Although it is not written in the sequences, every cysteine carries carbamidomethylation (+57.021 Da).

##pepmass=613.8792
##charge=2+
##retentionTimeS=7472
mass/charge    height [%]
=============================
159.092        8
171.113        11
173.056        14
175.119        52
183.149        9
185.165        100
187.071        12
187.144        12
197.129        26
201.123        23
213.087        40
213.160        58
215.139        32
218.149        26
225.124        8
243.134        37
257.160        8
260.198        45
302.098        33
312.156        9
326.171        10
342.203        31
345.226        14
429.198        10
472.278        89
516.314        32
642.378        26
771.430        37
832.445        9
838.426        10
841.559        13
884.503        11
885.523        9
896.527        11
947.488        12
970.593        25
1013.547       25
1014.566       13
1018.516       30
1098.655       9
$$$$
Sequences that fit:
* KQELLVGQLAK (confidence 0.60)
* KQELLVGQIAK (confidence 0.25)
The I/L forms fit the peaks equally well.
Neutral mass: 1225.744 Da
Labelled peaks (best match):
| m/z | ion |
|---|---|
| 201.123 | y2-NH3 |
| 218.149 | y2 |
| 257.160 | b2 |
| 516.314 | y5 |
| 841.559 | y8 |
| 896.527 | b8 |
| 970.593 | y9 |
| 1098.655 | y10 |

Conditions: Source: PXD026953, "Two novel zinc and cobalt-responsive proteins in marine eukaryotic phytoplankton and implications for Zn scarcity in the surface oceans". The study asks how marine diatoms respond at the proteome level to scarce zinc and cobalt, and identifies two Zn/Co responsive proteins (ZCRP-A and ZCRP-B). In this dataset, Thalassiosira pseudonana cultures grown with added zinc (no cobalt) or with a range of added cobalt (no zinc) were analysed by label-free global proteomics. Conditions of this sample: organism: Thalassiosira pseudonana; strain: CCMP1335; material: whole cells; treatment: cobalt added (no zinc); time: log phase; medium: EDTA-buffered trace metal seawater medium. Proteins were digested with trypsin. The instrument used was Q Exactive.